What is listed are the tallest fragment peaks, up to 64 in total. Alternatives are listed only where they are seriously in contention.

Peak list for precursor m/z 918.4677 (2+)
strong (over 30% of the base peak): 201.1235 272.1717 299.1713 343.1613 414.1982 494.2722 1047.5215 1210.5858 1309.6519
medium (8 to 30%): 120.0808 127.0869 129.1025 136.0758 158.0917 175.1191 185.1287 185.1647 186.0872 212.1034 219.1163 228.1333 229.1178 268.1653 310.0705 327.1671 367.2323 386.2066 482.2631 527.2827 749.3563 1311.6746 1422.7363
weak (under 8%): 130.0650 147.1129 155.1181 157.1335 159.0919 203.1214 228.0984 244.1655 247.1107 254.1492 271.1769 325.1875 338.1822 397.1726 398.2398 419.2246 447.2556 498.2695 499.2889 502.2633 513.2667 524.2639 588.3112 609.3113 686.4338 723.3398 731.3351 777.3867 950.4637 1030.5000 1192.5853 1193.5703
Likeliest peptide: DINALVYPNINDGVYR
Probability correct: 99%
Also possible: none in contention
PTMs: none
Explained intensity: 72%
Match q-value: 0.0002
Source protein: Glutathione S-transferase domain-containing protein (PTSG_05088, F2UAH7)
Taxon: Salpingoeca rosetta
Measured neutral mass: 1834.921 Da
Residues whose order the peaks leave open: D1-I2, N9-I10, N11-D12, G13-V14
Fragment matches:
136.0758 Imm-Y
157.1335 internal AL-CO
158.0917 y1-NH3
175.1191 y1
185.1287 internal AL
186.0872 internal NA
201.1235 a2
212.1034 internal PN
228.1333 internal IN
229.1178 b2
299.1713 internal INA
325.1875 internal PNI
338.1822 y2
343.1613 b3
397.1726 b4-NH3
398.2398 internal NALV
414.1982 b4
494.2722 y4
499.2889 a5
524.2639 y9^2
527.2827 b5
723.3398 y6
950.4637 y8
1030.5000 y9-NH3
1047.5215 y9
1210.5858 y10
1309.6519 y11
1422.7363 y12

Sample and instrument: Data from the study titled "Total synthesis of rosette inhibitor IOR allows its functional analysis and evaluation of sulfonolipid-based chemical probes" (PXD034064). Digest: trypsin.